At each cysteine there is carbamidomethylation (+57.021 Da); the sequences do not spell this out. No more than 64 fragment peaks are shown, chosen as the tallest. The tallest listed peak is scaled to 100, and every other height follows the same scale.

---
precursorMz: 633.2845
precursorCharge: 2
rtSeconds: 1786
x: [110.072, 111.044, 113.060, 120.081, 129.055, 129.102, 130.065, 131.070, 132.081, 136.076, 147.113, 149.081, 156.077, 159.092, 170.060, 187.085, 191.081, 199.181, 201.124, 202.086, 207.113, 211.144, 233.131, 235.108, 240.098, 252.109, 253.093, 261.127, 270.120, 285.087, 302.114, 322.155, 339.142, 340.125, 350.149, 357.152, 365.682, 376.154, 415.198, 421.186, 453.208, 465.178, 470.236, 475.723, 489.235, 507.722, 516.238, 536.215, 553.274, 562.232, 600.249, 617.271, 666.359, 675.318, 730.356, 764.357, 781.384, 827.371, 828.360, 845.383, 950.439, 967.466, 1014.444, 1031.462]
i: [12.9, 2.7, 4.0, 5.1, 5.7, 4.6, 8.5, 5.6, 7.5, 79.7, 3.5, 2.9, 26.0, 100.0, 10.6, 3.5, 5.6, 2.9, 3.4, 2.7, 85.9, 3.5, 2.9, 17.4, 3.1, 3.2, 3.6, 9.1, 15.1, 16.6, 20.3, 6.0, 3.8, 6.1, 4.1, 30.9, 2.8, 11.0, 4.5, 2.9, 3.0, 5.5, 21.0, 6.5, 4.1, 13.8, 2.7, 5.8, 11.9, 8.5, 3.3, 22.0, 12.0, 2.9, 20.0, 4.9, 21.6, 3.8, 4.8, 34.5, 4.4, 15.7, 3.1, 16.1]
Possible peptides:
1. AYWDIM[Oxidation]ISNH - 0.99
Modified residues: oxidation on M6
Theoretical neutral mass: 1264.5547 Da
Share of listed intensity explained: 85%
Backbone bonds with an ion: 8 of 9
Protein's organism: Homo sapiens
Interpreted peaks:
159.092	imm. W
207.113	a2+
136.076	imm. Y
845.383	y7+
357.152	y3+
156.077	y1+
617.271	y5+
781.384	y7-CH4SO+
470.236	y4+
302.114	int. WD
730.356	y6+
235.108	b2+
1031.462	y8+
967.466	y8-CH4SO+
270.120	y2+
507.722	y8-NH3++
110.072	imm. H
666.359	y6-CH4SO+
553.274	y5-CH4SO+
376.154	int. DIM[Oxidation]
261.127	int. IM[Oxidation]
562.232	int. WDIM[Oxidation]
340.125	y3-NH3+
322.155	int. YW-CO
536.215	b4+
465.178	int. YWD
828.360	y7-NH3+
415.198	int. WDI
489.235	int. DIM[Oxidation]I
350.149	int. YW
339.142	y3-H2O+
827.371	y7-H2O+
253.093	y2-NH3+
201.124	int. IS
600.249	y5-NH3+
252.109	y2-H2O+
1014.444	y8-NH3+
453.208	y4-NH3+
421.186	b3+
233.131	int. IM[Oxidation]-CO
365.682	y6++
516.238	y8++

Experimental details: The origin of the sample is Homo sapiens. Conditions of this sample: material: high density lipoprotein (HDL) particles; clinical group: chronic heart failure, NYHA class IIIb; fraction: SCX salt step 20 mM; method: 2D SCX/RP LC-MS/MS, Q Exactive. Precursor fragmentation: HCD.